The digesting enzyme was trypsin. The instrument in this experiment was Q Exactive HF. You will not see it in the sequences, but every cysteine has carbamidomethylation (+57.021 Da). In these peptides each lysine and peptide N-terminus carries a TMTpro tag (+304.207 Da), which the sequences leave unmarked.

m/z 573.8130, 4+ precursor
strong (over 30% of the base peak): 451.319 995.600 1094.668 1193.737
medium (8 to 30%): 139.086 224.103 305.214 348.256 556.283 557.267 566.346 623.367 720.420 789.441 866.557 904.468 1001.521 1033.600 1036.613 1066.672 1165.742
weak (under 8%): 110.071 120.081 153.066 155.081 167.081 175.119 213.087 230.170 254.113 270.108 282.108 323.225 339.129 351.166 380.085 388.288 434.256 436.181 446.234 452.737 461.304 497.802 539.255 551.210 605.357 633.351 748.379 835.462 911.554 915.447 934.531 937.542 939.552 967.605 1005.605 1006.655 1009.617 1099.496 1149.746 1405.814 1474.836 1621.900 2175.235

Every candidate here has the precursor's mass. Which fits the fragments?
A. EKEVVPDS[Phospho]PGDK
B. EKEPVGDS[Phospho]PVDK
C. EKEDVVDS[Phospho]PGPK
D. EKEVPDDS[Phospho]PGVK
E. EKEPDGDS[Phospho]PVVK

Option A, EKEVVPDS[Phospho]PGDK. Tally of matched b and y ions: 11 for A, 5 for B, 5 for C, 5 for D and 4 for E.

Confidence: 0.99
Explained peaks: PG internal = 155.081 | PD internal = 213.087 | PGD internal = 270.108 | tag ion = 305.214 | PDS[Phospho] internal = 380.085 | b1 = 434.256 | y1 = 451.319 | y6-98^2 = 452.737 | y2 = 566.346 | y3-18 = 605.357 | y3 = 623.367 | y4 = 720.420 | y5-98 = 789.441 | b2 = 866.557 | y6-98 = 904.468 | a3 = 967.605 | b3 = 995.600 | y7-98 = 1001.521 | a4 = 1066.672 | b4 = 1094.668 | y7 = 1099.496 | a5 = 1165.742 | b5 = 1193.737 | b7 = 1405.814 | b8-98 = 1474.836